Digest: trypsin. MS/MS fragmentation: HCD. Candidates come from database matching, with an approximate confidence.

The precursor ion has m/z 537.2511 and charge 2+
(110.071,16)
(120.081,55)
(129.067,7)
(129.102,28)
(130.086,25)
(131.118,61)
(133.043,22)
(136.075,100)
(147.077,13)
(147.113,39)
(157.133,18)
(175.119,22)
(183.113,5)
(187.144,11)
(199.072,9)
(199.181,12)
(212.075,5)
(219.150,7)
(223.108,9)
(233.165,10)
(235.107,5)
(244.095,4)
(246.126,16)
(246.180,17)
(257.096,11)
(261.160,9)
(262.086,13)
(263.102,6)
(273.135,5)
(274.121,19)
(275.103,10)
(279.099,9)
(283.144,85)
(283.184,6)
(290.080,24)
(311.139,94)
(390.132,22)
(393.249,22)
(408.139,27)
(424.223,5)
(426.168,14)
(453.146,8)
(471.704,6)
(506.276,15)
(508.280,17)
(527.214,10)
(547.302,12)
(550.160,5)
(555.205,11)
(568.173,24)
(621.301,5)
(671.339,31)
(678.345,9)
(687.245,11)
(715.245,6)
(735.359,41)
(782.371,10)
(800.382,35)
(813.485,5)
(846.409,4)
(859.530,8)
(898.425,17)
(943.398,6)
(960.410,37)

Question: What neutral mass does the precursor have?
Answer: It is 1072.488 Da, since (m/z − 1.00728) × 2 gives that value.

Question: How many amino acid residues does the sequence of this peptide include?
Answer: 8 amino acid residues.

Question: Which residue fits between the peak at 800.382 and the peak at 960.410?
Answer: Delta = 160.028; match: cysteine (C) with carbamidomethylation (residue mass 160.031).

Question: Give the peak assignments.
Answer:
147.113  y1
246.180  y2
393.249  y3
508.280  y4
671.339  y5
800.382  y6
960.410  y7
274.121  b2
129.102  y1-18
130.086  y1-17
782.371  y6-18
471.704  y7-18^2
246.126  a2
390.132  internal EYD-18
408.139  internal EYD
426.168  internal YDF
453.146  internal C[+57.0215]EY
555.205  internal EYDF
568.173  internal C[+57.0215]EYD
120.081  Imm-F
133.043  Imm-C(cam)
136.075  Imm-Y

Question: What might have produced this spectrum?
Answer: LC[+57.0215]EYDFVK
Estimated probability: 0.99
Other candidates: none close

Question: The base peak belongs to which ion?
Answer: Ion Imm-Y is the peak at m/z 136.075: the immonium ion of tyrosine.

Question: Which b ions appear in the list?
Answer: b2.

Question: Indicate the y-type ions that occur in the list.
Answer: y1, y2, y3, y4, y5, y6 and y7.